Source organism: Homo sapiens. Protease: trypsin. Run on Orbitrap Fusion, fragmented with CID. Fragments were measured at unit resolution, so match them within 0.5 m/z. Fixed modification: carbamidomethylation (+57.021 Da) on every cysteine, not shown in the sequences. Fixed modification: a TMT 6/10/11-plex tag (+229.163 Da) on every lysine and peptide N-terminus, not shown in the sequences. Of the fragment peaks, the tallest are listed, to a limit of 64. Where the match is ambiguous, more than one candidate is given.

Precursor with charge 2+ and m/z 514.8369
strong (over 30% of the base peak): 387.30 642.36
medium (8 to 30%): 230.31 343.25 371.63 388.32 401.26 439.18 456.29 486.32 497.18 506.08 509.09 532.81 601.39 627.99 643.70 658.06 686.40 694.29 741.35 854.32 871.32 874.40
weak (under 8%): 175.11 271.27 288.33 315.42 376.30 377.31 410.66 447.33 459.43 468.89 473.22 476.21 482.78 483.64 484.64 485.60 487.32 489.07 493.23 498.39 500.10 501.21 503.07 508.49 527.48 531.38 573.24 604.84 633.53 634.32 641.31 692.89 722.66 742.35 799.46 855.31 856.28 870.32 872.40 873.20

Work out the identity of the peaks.
175.11 is y1 | 387.30 is y3 | 573.24 is y5 | 686.40 is y6 | 343.25 is b1 | 456.29 is b2 | 527.48 is b3 | 642.36 is b4 | 741.35 is b5 | 506.08 is p-H2O^2+ | 388.32 is y3 isotope | 742.35 is b5 isotope

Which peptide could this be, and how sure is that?
IIADVIR
Confidence in the match: very high
Next best: none found

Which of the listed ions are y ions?
y1, y3, y5 and y6.

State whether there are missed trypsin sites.
No.

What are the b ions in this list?
b1, b2, b3, b4 and b5.